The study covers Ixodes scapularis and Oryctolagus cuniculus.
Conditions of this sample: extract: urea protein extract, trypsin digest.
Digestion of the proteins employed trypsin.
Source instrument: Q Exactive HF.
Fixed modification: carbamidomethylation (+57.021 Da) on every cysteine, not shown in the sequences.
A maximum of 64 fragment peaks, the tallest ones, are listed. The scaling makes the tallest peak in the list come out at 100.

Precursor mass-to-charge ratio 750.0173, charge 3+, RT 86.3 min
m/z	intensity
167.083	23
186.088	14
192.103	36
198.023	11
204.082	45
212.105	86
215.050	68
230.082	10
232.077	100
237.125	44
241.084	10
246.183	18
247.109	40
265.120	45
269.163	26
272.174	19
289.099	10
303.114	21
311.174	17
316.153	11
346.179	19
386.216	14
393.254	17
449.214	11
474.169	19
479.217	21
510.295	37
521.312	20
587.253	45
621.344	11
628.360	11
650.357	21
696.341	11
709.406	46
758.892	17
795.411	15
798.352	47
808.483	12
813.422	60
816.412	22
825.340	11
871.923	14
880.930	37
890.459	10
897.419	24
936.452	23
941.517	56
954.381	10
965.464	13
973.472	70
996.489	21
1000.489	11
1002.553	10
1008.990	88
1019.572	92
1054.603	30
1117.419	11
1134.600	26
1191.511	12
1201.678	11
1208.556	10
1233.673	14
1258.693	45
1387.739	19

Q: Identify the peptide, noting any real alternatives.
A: ACAGQEDEEGFIKYEQFVK (firm, 99%)

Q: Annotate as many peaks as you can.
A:
* 186.09 = internal-GQ
* 204.08 = a2
* 232.08 = b2
* 246.18 = y2
* 289.10 = internal-CAG
* 303.11 = b3
* 393.25 = y3
* 521.31 = y4
* 621.34 = y10-NH3 2+
* 650.36 = y5
* 758.89 = y12 2+
* 795.41 = y6-H2O
* 813.42 = y6
* 816.41 = y13 2+
* 871.92 = y14-H2O 2+
* 880.93 = y14 2+
* 936.45 = y15-NH3 2+
* 941.52 = y7
* 973.47 = y16 2+
* 1008.99 = y17 2+
* 1054.60 = y8
* 1201.68 = y9
* 1258.69 = y10
* 1387.74 = y11

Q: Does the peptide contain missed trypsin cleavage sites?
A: 1, C-terminal to K13.